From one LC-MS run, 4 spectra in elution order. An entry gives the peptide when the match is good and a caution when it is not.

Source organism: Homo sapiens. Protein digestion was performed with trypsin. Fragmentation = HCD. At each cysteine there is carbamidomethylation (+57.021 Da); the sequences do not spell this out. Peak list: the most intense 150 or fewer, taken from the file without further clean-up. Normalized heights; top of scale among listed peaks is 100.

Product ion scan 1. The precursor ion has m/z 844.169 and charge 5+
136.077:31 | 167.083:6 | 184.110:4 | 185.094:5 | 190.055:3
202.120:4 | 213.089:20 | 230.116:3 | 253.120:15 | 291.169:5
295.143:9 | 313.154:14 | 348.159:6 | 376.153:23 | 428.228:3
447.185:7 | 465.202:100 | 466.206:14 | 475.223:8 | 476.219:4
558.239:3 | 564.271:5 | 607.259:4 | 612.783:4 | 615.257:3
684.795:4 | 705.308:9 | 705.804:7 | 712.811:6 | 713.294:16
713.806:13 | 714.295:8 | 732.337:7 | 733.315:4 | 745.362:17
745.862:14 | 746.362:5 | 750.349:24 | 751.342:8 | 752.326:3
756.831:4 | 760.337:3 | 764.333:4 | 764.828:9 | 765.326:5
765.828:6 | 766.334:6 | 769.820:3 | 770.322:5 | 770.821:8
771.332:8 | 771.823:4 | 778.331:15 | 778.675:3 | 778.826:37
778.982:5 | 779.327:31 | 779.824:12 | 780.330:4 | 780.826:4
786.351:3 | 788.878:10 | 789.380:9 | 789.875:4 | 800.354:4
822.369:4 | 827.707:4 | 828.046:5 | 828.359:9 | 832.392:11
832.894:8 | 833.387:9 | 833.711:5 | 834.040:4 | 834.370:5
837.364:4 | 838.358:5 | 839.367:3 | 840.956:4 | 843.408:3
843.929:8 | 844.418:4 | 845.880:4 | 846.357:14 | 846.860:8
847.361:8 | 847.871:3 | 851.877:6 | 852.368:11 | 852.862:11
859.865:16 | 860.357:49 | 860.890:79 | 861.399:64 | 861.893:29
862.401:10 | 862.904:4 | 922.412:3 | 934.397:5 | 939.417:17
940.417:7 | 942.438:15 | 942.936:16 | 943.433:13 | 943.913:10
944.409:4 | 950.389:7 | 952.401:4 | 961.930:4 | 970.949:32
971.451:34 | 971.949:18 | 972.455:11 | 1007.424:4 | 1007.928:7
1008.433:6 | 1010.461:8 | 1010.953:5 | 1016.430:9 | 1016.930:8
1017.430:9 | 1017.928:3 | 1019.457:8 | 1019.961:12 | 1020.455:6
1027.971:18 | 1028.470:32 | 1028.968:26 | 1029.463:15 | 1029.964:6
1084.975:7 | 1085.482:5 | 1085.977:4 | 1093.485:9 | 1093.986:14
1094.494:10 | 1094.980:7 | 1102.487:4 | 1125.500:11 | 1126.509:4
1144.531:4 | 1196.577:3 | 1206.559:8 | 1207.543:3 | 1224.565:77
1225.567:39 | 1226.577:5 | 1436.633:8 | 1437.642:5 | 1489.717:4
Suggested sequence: (+43.01)-MNGHISNHPSSFGM(+15.99)YPSQMNGYGSSPTFSQTDREHGSK [50%]; alternatively (+43.01)-M(+15.99)NGHISNHPSSFGMYPSQMNGYGSSPTFSQTDREHGSK [40%]
Peak assignments, assuming the first:
immonium Y	136.077
y3	291.169
internal PSQ-H2O	295.143
internal PSQ	313.154
internal YPS	348.159
y4	428.228
internal YPSQ	476.219
internal PSQMN	558.239
y10-NH3(2+)	564.271
internal PSQMNG	615.257
b13(2+)	705.308
b13(2+) 13C	705.804
y13(2+)	745.362
y13(2+) 13C	745.862
y13(2+) 13C2	746.362
b14-H2O(2+)	769.820
b14-NH3(2+)	770.322
b14-NH3(2+) 13C	770.821
b14(2+)	778.826
b14(2+) 13C	779.327
b14(2+) 13C2	779.824
b14(2+) 13C3	780.330
y14(2+)	788.878
y14(2+) 13C	789.380
y14(2+) 13C2	789.875
y15(2+)	832.392
y15(2+) 13C	832.894
b15(2+)	860.357
y16(2+)	860.890
y16(2+) 13C	861.399
y16(2+) 13C2	861.893
y16(2+) 13C3	862.401
b8	934.397
y17(2+)	942.438
y17(2+) 13C	942.936
y17(2+) 13C2	943.433
b17(2+)	952.401
y18-H2O(2+)	961.930
y18(2+)	970.949
y18(2+) 13C	971.451
y18(2+) 13C2	971.949
y18(2+) 13C3	972.455
b18-H2O(2+)	1007.424
b18-NH3(2+)	1007.928
b18-NH3(2+) 13C	1008.433
b18(2+)	1016.430
b18(2+) 13C	1016.930
b18(2+) 13C2	1017.430
b18(2+) 13C3	1017.928
y19-NH3(2+)	1019.457
y19-NH3(2+) 13C	1019.961
y19-NH3(2+) 13C2	1020.455
y19(2+)	1027.971
y19(2+) 13C	1028.470
y19(2+) 13C2	1028.968
y19(2+) 13C3	1029.463
y20-NH3(2+)	1084.975
y20-NH3(2+) 13C	1085.482
y20-NH3(2+) 13C2	1085.977
y20(2+)	1093.485
y20(2+) 13C	1093.986
y20(2+) 13C2	1094.494
y10	1144.531
y13	1489.717

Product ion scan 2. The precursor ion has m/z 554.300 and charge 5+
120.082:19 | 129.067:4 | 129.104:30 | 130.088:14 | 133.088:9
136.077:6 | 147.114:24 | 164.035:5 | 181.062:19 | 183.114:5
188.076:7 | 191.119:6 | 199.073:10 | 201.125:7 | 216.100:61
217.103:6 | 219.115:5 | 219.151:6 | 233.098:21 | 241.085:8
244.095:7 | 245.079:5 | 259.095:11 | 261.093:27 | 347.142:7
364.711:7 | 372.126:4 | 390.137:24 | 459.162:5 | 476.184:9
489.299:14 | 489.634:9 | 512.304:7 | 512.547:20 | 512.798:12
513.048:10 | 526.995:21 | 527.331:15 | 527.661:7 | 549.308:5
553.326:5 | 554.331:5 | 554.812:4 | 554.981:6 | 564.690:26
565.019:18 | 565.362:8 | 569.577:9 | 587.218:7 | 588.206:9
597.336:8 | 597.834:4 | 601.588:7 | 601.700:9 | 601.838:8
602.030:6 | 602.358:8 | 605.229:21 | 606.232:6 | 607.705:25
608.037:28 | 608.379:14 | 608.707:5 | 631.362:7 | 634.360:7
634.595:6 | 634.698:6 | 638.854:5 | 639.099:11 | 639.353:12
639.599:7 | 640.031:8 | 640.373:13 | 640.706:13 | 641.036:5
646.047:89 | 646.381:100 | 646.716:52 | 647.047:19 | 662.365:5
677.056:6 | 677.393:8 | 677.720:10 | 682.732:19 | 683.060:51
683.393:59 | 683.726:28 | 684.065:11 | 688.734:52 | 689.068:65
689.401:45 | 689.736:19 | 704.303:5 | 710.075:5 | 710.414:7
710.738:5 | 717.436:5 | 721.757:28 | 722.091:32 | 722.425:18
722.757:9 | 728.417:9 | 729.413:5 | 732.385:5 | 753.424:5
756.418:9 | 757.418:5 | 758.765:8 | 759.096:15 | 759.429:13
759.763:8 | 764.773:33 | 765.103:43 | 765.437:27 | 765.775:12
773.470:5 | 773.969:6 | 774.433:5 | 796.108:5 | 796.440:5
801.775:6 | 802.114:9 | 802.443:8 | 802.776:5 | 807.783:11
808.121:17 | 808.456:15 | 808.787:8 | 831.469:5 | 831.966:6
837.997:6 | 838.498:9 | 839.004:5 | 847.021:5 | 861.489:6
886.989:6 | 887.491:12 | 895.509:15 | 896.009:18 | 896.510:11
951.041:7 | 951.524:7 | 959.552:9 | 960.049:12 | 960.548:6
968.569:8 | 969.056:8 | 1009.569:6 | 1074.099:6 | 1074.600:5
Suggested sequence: SQMEEVQDELIHRLTIGRSAAQKK [90%]
Peak assignments:
y1-H2O	129.104
y1-NH3	130.088
y1	147.114
b2-NH3	199.073
b2	216.100
b2 13C	217.103
internal ME-CO	233.098
internal EE-H2O	241.085
internal QD	244.095
internal DE	245.079
internal EE	259.095
internal ME	261.093
b3	347.142
internal MEE-H2O	372.126
internal MEE	390.137
b4-NH3	459.162
b4	476.184
y13(3+)	489.299
y13(3+) 13C	489.634
y14(3+)	526.995
y14(3+) 13C	527.331
y14(3+) 13C2	527.661
y15(3+)	564.690
y15(3+) 13C	565.019
b5-H2O	587.218
b5-NH3	588.206
b5	605.229
b5 13C	606.232
y16(3+)	607.705
y16(3+) 13C	608.037
y17(3+)	646.047
y17(3+) 13C	646.381
y17(3+) 13C2	646.716
y17(3+) 13C3	647.047
y18(3+)	688.734
y18(3+) 13C	689.068
y18(3+) 13C2	689.401
y18(3+) 13C3	689.736
b6	704.303
y19(3+)	721.757
y19(3+) 13C	722.091
y19(3+) 13C2	722.425
y19(3+) 13C3	722.757
y20(3+)	764.773
y20(3+) 13C	765.103
y20(3+) 13C2	765.437
y20(3+) 13C3	765.775
y21(3+)	807.783
y21(3+) 13C	808.121
y21(3+) 13C2	808.456
y21(3+) 13C3	808.787
y17-NH3(2+)	960.049
y17-NH3(2+) 13C	960.548
y17(2+)	968.569

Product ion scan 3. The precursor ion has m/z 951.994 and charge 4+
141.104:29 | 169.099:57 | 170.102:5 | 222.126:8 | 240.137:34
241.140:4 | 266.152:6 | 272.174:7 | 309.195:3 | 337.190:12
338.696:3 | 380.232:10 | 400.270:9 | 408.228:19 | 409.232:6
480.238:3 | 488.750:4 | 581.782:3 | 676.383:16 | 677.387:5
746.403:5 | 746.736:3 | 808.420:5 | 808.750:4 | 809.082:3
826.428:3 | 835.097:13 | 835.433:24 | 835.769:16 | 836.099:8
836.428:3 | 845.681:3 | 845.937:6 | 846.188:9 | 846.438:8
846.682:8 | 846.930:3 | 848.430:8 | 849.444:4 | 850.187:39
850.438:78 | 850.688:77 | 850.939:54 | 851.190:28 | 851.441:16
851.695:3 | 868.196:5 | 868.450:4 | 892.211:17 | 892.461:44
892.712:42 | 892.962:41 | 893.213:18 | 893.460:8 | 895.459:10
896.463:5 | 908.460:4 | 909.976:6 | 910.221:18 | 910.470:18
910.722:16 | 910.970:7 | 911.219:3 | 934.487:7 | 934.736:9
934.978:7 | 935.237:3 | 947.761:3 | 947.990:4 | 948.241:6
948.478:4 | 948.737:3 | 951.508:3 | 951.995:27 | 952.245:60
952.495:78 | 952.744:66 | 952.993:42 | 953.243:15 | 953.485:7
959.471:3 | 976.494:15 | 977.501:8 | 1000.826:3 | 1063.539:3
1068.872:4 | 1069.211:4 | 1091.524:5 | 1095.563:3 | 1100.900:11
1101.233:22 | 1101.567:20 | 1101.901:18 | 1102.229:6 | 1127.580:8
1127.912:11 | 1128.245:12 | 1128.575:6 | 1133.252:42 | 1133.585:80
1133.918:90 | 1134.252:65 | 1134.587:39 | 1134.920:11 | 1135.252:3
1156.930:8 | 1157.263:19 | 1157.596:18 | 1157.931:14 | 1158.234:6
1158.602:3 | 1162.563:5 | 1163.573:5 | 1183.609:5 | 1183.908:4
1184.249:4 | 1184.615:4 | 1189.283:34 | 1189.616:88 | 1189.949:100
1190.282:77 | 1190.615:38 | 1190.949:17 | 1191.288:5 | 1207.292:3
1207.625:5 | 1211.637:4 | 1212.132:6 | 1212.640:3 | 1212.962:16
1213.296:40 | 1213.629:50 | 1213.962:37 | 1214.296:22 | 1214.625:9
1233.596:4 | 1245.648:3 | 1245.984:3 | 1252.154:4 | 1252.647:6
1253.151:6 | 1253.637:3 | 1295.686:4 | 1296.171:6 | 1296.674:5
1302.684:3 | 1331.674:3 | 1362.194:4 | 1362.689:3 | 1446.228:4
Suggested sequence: APAPAPPGTVTQVDVRSRVAAWSAWAADQGDFEKPR [90%]
Peak assignments:
a2	141.104
b2	169.099
b2 13C	170.102
b3-H2O	222.126
b3	240.137
b3 13C	241.140
internal PAP	266.152
y2	272.174
a4	309.195
b4	337.190
y5(2+)	338.696
a5	380.232
y3	400.270
b5	408.228
b5 13C	409.232
y8-NH3(2+)	480.238
y8(2+)	488.750
y10(2+)	581.782
y5	676.383
y5 13C	677.387
y22(3+)	835.097
y22(3+) 13C	835.433
y22(3+) 13C2	835.769
y22(3+) 13C3	836.099
y7	848.430
y33(4+)	892.211
y33(4+) 13C	892.461
y33(4+) 13C2	892.712
y33(4+) 13C3	892.962
y34(4+)	909.976
y34(4+) 13C	910.221
y34(4+) 13C2	910.470
y34(4+) 13C3	910.722
precursor(4+)	951.995
precursor(4+) 13C	952.245
precursor(4+) 13C2	952.495
precursor(4+) 13C3	952.744
y8-NH3	959.471
y8	976.494
y8 13C	977.501
y9	1091.524
y30(3+)	1100.900
y30(3+) 13C	1101.233
y30(3+) 13C2	1101.567
y30(3+) 13C3	1101.901
y31(3+)	1133.252
y31(3+) 13C	1133.585
y31(3+) 13C2	1133.918
y31(3+) 13C3	1134.252
y32(3+)	1156.930
y32(3+) 13C	1157.263
y32(3+) 13C2	1157.596
y32(3+) 13C3	1157.931
y10	1162.563
y10 13C	1163.573
y33(3+)	1189.283
y33(3+) 13C	1189.616
y33(3+) 13C2	1189.949
y33(3+) 13C3	1190.282
y34(3+)	1212.962
y34(3+) 13C	1213.296
y34(3+) 13C2	1213.629
y34(3+) 13C3	1213.962
y11	1233.596
y22(2+)	1252.154
y22(2+) 13C	1252.647
y22(2+) 13C2	1253.151
b14	1302.684

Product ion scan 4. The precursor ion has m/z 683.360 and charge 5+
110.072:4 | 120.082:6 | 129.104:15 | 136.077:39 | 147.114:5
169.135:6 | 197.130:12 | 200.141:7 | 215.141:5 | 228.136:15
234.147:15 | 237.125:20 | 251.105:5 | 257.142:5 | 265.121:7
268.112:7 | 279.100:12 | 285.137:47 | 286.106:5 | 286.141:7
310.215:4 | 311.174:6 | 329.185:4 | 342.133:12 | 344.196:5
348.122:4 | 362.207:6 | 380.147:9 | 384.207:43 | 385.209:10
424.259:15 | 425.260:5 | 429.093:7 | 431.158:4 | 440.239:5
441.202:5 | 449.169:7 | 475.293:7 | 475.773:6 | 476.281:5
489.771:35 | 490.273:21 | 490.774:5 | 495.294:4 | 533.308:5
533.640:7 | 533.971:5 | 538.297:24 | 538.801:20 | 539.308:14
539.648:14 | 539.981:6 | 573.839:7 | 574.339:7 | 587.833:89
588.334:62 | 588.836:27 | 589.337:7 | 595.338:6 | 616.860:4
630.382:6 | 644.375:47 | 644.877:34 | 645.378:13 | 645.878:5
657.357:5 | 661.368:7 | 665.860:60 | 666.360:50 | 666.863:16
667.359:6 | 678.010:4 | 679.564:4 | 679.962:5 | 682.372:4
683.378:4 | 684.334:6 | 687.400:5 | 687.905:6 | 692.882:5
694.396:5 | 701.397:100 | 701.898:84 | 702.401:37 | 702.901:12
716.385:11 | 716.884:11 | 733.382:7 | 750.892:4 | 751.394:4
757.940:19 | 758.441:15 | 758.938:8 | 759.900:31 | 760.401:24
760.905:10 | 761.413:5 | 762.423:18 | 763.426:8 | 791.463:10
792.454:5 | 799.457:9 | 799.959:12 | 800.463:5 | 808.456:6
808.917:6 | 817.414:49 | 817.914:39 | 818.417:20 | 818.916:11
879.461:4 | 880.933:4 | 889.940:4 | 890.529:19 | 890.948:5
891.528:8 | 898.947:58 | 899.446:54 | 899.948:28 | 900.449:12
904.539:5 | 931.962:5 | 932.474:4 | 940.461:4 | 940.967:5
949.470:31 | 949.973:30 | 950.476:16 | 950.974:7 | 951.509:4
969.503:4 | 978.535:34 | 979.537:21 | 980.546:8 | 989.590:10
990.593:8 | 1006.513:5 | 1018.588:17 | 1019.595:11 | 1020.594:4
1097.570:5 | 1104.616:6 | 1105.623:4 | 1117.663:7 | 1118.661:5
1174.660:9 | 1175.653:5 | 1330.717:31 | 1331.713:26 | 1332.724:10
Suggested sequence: FHVPRQNVPVINITYDSTPEDVKTWLQSK picked at isotope +1 [90%]
Peak assignments:
immonium H	110.072
immonium F	120.082
y1-H2O	129.104
immonium Y	136.077
y1	147.114
internal VP-CO	169.135
internal VP	197.130
internal IN-CO	200.141
internal IT	215.141
internal IN	228.136
y2	234.147
internal TY-CO	237.125
internal YD-CO	251.105
a2	257.142
internal TY	265.121
internal YD	279.100
b2	285.137
internal STP	286.141
internal PVI	310.215
internal NVP	311.174
internal NIT	329.185
internal PED	342.133
y3-H2O	344.196
y3	362.207
internal TYD	380.147
b3	384.207
b3 13C	385.209
internal PVIN	424.259
internal PVIN 13C	425.260
b7(2+)	440.239
internal PEDV	441.202
y4	475.293
b8(2+)	489.771
b8(2+) 13C	490.273
b8(2+) 13C2	490.774
y8(2+)	495.294
b9(2+)	538.297
b9(2+) 13C	538.801
b10(2+)	587.833
b10(2+) 13C	588.334
b10(2+) 13C2	588.836
b10(2+) 13C3	589.337
internal PRQNV	595.338
b11(2+)	644.375
b11(2+) 13C	644.877
b11(2+) 13C2	645.378
b11(2+) 13C3	645.878
y5	661.368
y11(2+)	665.860
y11(2+) 13C	666.360
y11(2+) 13C2	666.863
y11(2+) 13C3	667.359
precursor-H2O(5+)	679.564
b12-NH3(2+)	692.882
b12(2+)	701.397
b12(2+) 13C	701.898
b12(2+) 13C2	702.401
b12(2+) 13C3	702.901
y12(2+)	716.385
y12(2+) 13C	716.884
y13-H2O(2+)	750.892
y13-NH3(2+)	751.394
b13(2+)	757.940
b13(2+) 13C	758.441
b13(2+) 13C2	758.938
y13(2+)	759.900
y13(2+) 13C	760.401
y13(2+) 13C2	760.905
y13(2+) 13C3	761.413
y6	762.423
y6 13C	763.426
b14-H2O(2+)	799.457
b14-H2O(2+) 13C	799.959
b14-H2O(2+) 13C2	800.463
y14(2+)	817.414
y14(2+) 13C	817.914
y14(2+) 13C2	818.417
y14(2+) 13C3	818.916
b7	879.461
y15-H2O(2+)	889.940
y15(2+)	898.947
y15(2+) 13C	899.446
y15(2+) 13C2	899.948
y15(2+) 13C3	900.449
y16-H2O(2+)	940.461
y16-H2O(2+) 13C	940.967
y16(2+)	949.470
y16(2+) 13C	949.973
y16(2+) 13C2	950.476
y16(2+) 13C3	950.974
b8	978.535
b8 13C	979.537
b8 13C2	980.546
y8	989.590
y8 13C	990.593
y9	1104.616
y9 13C	1105.623
b10	1174.660
b10 13C	1175.653
y11	1330.717
y11 13C	1331.713
y11 13C2	1332.724